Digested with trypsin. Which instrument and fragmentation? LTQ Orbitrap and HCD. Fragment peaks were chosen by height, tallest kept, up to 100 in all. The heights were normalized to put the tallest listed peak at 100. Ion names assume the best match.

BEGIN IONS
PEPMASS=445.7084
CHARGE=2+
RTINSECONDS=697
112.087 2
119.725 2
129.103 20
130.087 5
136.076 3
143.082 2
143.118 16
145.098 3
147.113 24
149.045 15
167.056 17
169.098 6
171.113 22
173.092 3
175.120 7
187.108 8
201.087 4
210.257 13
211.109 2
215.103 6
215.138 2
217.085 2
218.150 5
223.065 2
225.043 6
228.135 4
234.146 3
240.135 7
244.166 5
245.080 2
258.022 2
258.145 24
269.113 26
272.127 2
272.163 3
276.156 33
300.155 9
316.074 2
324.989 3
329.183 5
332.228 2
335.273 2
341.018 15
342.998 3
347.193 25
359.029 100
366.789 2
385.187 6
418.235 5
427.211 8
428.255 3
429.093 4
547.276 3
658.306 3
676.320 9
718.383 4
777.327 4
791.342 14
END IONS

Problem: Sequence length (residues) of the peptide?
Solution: A total of 8 residues.

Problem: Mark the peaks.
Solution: y1-H2O = 129.103, y1-NH3 = 130.087, y1 = 147.113, a2 = 187.108, b2 = 215.103, y2 = 218.150, internal AEA = 272.127, y3-H2O = 329.183, y3 = 347.193, y4 = 418.235, y5 = 547.276, y6-H2O = 658.306, y6 = 676.320, y7 = 791.342

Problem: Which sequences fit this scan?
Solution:
  VDEEAEAK, probability 0.99

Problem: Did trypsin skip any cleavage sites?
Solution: None present.

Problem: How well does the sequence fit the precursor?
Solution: Theoretical m/z 445.7087; mass error -0.7 ppm.

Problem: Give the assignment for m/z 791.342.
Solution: The ion y7 gives the peak at m/z 791.342; it corresponds to the last 7 residues (DEEAEAK), charge 1+.

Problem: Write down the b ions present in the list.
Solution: b2.